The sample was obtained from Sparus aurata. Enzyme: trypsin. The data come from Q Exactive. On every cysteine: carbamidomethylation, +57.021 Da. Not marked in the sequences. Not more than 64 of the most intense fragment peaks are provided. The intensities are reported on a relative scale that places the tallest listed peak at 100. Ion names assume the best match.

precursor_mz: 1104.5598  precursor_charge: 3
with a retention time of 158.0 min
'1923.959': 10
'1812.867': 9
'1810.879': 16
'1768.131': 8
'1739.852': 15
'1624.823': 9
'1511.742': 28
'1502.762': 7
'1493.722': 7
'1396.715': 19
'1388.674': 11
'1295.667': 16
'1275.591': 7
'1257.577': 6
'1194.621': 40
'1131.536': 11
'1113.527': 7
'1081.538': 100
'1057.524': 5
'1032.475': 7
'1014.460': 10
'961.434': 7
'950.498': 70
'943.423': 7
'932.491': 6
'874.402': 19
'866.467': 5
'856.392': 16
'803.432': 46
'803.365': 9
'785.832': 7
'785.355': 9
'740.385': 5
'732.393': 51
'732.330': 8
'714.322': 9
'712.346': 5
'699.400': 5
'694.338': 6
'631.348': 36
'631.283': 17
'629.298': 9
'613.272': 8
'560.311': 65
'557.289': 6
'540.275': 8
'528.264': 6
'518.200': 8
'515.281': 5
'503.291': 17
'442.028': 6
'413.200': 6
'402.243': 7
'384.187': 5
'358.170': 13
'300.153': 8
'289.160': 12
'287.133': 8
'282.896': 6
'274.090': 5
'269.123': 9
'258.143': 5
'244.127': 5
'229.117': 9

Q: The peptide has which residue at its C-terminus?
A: Residue: arginine (R).

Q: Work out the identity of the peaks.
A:
* 1081.538 = y_10
* 950.498 = y_9
* 560.311 = y_5
* 732.393 = y_7
* 803.432 = y_8
* 1194.621 = y_11
* 631.348 = y_6
* 1511.742 = y_14
* 1396.715 = y_13
* 874.402 = b_9
* 631.283 = b_6
* 503.291 = y_4
* 856.392 = b_9-H2O
* 1295.667 = y_12
* 1810.879 = y_17
* 1739.852 = y_16
* 358.170 = b_4
* 289.160 = y_2
* 1131.536 = b_12
* 1388.674 = b_15
* 1923.959 = y_18
* 1014.460 = b_11-H2O
* 785.355 = b_8-H2O
* 1624.823 = y_15
* 803.365 = b_8
* 269.123 = b_3-H2O
* 229.117 = int DL
* 714.322 = b_7-H2O
* 300.153 = int IAD
* 732.330 = b_7
* 518.200 = b_5
* 613.272 = b_6-H2O
* 287.133 = b_3
* 1493.722 = y_14-H2O
* 961.434 = b_10
* 1032.475 = b_11
* 402.243 = y_3
* 943.423 = b_10-H2O
* 1113.527 = b_12-H2O
* 1275.591 = b_14
* 1257.577 = b_14-H2O
* 932.491 = y_9-H2O
* 258.143 = int SAV
* 244.127 = int TAA

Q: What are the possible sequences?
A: GTQACITAASAVSGIIADLDTTIMFATAGTLNR [99%]

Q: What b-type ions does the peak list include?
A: b3, b4, b5, b6, b7, b8, b9, b10, b11, b12, b14 and b15.

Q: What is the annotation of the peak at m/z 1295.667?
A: That peak, m/z 1295.667, is y_12: the last 12 residues (TIMFATAGTLNR), charge 1+.

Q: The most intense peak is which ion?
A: m/z 1081.538: y_10, the last 10 residues (MFATAGTLNR), charge 1+.

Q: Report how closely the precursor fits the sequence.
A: Taking 1104.5585 as the calculated m/z, the error equals +1.2 ppm.